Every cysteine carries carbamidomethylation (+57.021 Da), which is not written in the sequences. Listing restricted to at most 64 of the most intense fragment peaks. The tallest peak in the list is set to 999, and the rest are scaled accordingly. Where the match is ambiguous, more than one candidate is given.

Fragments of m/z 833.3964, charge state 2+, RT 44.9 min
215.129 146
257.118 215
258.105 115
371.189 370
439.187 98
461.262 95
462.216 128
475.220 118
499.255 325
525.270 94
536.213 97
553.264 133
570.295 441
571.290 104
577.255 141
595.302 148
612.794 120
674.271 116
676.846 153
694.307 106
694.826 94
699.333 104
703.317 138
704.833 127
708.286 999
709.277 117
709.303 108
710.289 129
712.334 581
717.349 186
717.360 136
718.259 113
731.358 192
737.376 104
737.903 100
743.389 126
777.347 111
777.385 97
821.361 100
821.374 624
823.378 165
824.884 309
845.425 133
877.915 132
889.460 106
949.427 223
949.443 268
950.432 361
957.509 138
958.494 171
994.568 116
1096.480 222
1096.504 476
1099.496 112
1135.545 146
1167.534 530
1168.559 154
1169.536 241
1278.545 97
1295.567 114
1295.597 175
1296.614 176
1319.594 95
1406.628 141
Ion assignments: 708.29 (y6), 821.37 (y7), 712.33 (y12^2), 1167.53 (y10), 1096.50 (y9), 570.30 (b5), 371.19 (b3), 499.26 (b4), 824.88 (parent-NH3^2), 949.43 (y8), 1295.60 (y11), 958.49 (b8), 577.26 (y5), 1406.63 (y12-NH3), 703.32 (y12-H2O^2), 717.36 (b6), 553.26 (b5-NH3), 845.43 (b7), 462.22 (y4), 475.22 (y8^2), 699.33 (b6-H2O), 1278.55 (y11-NH3), 1319.59 (b11)
Peptide matches:
1. LEQQAFQLMDDAEK 0.99
Modified residues: none
Calculated mass: 1664.7716 Da
Precursor error: +4.0 ppm
Intensity explained: 53%
Bond coverage: 10 of 13
Protein: Tetratricopeptide repeat protein (NEF87_004398, A0ABY6HX55)
Location: 858-871
Organism: Candidatus Lokiarchaeum

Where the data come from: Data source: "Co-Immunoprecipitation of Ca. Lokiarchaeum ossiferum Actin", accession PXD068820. The sample was taken from Candidatus Lokiarchaeum ossiferum. Experimental condition: material: formaldehyde-crosslinked cell lysate; treatment: anti-Lokiactin antibody pull-down; extract: immunoprecipitation, on-bead digest. Proteolysis: trypsin. The instrument in this experiment was timsTOF HT.